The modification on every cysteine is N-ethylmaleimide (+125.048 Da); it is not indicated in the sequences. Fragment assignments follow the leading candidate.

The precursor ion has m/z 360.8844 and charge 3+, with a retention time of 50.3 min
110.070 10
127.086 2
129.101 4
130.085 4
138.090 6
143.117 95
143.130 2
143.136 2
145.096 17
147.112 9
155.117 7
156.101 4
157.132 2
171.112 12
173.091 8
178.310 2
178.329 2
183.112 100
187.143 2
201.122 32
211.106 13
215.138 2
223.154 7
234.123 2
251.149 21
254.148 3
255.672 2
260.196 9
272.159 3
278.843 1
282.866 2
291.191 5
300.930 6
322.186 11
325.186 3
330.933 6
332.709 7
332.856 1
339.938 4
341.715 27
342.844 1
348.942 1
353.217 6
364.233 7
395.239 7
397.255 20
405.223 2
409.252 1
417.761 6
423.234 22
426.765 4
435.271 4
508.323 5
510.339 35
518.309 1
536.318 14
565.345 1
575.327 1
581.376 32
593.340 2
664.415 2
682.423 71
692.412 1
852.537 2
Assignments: 143.117 [internal GI-CO], 682.423 [y6], 510.339 [y4], 581.376 [y5], 201.122 [a2], 341.715 [y6^2], 423.234 [internal TALH], 251.149 [internal LH], 397.255 [y3], 145.096 [internal TA-CO], 211.106 [b2-H2O], 171.112 [internal GI], 322.186 [internal ALH], 110.070 [immonium H], 260.196 [y2], 147.112 [y1], 173.091 [internal TA], 223.154 [internal LH-CO], 332.709 [y6-H2O^2], 364.233 [internal LHI], 417.761 [y8-H2O^2], 291.191 [y5^2], 130.085 [y1-NH3], 435.271 [internal ALHI], 426.765 [y8^2], 129.101 [y1-H2O], 254.148 [internal GIT-H2O], 272.159 [internal GIT], 215.138 [internal IT], 664.415 [y6-H2O], 187.143 [internal IT-CO], 255.672 [y4^2]
Peptide: EVGITALHIK (confidence 0.99)
Elemental formula: C49H85N13O14
Error: -2.3 ppm
Bond coverage: 7 of 9
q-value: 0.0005
Observed mass: 1079.631 Da
Order taken from the database: E1-V2, G3-I4

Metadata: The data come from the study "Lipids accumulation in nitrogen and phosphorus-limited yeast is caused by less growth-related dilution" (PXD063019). The study covers Yarrowia lipolytica and Rhodotorula toruloides. The sample: strain: IFO0880; material: cells; method: label-free data-dependent acquisition, Orbitrap Fusion Lumos. Protease for the digest: trypsin. Which fragmentation method? HCD.